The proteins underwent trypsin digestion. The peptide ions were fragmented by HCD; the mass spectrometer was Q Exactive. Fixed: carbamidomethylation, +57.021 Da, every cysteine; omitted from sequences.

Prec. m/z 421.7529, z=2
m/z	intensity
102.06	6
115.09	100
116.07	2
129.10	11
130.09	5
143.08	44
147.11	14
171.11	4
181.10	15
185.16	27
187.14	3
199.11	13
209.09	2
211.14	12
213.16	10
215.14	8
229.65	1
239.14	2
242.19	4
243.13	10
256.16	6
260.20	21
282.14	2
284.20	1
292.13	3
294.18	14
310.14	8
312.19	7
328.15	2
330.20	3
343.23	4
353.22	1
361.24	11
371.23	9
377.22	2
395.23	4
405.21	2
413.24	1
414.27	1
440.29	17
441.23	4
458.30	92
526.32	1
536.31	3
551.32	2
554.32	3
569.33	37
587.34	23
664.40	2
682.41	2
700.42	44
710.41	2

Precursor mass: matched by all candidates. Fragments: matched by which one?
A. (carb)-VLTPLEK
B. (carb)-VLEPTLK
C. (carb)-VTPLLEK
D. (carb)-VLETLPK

B; (carb)-VLEPTLK.

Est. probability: 0.90
Interpreted peaks: 147.11 y1; 260.20 y2; 361.24 y3; 458.30 y4; 229.65 y4 2+; 587.34 y5; 700.42 y6; 143.08 b1; 256.16 b2; 129.10 y1-H2O; 130.09 y1-NH3; 242.19 y2-H2O; 343.23 y3-H2O; 440.29 y4-H2O; 569.33 y5-H2O; 682.41 y6-H2O; 115.09 a1; 413.24 p-NH3 2+; 171.11 int. PT-CO; 181.10 int. PT-H2O; 187.14 int. TL-CO; 199.11 int. PT; 215.14 int. TL; 243.13 int. LE; 294.18 int. PTL-H2O; 310.14 int. EPT-H2O; 312.19 int. PTL; 328.15 int. EPT; 441.23 int. LEPT; 102.06 immonium E